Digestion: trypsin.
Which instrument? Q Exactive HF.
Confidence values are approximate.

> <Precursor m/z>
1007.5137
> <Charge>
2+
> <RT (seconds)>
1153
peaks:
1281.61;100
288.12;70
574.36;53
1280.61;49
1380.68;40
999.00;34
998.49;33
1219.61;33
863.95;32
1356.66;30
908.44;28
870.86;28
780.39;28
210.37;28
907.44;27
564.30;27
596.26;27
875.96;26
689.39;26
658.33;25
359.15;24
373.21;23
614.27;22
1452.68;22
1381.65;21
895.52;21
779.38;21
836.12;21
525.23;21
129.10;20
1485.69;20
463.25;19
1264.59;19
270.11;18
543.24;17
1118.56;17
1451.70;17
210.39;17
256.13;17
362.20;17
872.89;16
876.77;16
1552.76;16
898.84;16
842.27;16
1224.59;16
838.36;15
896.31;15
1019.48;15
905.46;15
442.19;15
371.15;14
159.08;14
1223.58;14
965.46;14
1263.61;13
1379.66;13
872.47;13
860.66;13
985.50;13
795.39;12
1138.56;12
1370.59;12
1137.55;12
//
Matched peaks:
ion	m/z
y5	574.36
y6	689.39
y8	905.46
y10	1118.56
y11	1219.61
y12	1356.66
y15^2	863.95
b3	288.12
b6	658.33
b7	795.39
b3-H2O	270.11
prec-H2O^2	998.49
prec-NH3^2	999.00
internal-DDK	359.15
Hits:
1. TADIKEHTNVTDDKGTLR (very likely)
Error: +0.1 ppm
Stretches of unproven order: T1-D3, I4-E6, N9-V10, T11-D12, K14-R18